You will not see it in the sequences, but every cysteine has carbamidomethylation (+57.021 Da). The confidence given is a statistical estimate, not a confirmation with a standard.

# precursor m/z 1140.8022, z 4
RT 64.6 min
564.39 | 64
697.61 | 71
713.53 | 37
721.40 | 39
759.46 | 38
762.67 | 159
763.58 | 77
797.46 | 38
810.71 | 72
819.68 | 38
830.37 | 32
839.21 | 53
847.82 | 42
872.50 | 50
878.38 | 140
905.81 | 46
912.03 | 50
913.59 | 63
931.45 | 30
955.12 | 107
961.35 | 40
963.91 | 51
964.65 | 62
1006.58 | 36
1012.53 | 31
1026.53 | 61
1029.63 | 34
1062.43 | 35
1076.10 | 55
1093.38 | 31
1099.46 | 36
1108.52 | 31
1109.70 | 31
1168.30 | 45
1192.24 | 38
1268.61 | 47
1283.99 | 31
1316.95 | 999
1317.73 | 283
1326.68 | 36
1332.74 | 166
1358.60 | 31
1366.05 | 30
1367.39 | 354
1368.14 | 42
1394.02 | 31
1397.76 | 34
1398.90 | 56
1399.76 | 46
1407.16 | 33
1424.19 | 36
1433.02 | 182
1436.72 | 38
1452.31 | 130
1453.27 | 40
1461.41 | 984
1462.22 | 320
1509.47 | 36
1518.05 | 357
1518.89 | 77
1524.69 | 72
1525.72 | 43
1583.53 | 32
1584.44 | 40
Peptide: HLIVTPSGCGEQN[Deamidated]MIGMTPTVIAVHYLDETEQWEKFGLEK via the M+1 peak, probability 30%; HLIVTPSGCGEQNMIGMTPTVIAVHYLDETEQ[Deamidated]WEKFGLEK via the M+1 peak, probability 25%; HLIVTPSGCGEQN[Deamidated]MIGMTPTVIAVHYLDETEQ[Deamidated]WEKFGLEK, probability 10%; HLIVTPSGCGEQ[Deamidated]NMIGMTPTVIAVHYLDETEQ[Deamidated]WEKFGLEK, probability 5%; other, probability 30%
Observed mass: 4559.180 Da (M+1 peak)
What each peak is, assuming the first: 1316.95 y22++, 1461.41 y25++ or b27++, 1518.05 y26++, 1367.39 y23++, 1433.02 y24++, 1332.74 y35+++, 762.67 y12++, 878.38 y22+++, 1452.31 b27-H2O++ or y25-H2O++, 564.39 b5, 721.40 y6

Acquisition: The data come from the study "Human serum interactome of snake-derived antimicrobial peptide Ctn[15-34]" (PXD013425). The sample material stems from Homo sapiens. The protein sample was treated with trypsin for digestion. Run on LTQ Orbitrap Velos, fragmented with CID. Fragment m/z values are accurate only to about 0.5.